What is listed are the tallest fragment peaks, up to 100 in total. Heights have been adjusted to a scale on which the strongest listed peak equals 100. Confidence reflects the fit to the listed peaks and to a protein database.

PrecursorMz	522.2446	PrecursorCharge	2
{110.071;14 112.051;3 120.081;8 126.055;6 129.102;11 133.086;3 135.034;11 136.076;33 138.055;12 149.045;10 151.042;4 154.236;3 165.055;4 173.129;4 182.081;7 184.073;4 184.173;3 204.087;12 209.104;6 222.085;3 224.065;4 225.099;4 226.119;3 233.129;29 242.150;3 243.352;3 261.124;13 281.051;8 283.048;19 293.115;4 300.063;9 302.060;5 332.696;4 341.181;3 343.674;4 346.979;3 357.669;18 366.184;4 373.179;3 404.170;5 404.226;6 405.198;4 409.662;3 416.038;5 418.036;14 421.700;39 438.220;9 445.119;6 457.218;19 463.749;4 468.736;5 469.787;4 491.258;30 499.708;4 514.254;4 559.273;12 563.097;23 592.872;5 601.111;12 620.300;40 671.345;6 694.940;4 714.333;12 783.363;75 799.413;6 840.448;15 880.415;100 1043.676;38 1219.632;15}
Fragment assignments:
  404.226 y4
  491.258 y5
  620.300 y6
  783.363 y7
  880.415 y8
  261.124 b2
  233.129 a2
  136.076 immonium Y
Top hit: YPYESASRA
P(correct): 0.99
PTMs: none; Elemental formula: C46H66N12O16; Error: +2.6 ppm; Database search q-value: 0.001; Source protein: Tensin-1 (TNS1, Q9HBL0); Protein positions: 684-692; Precursor neutral mass: 1042.475 Da

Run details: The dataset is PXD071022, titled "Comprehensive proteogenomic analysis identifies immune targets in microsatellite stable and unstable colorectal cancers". Sample organism: Homo sapiens. The peptides under study were measured in the absence of a protease digestion step. The mass spectrometer was Orbitrap Ascend.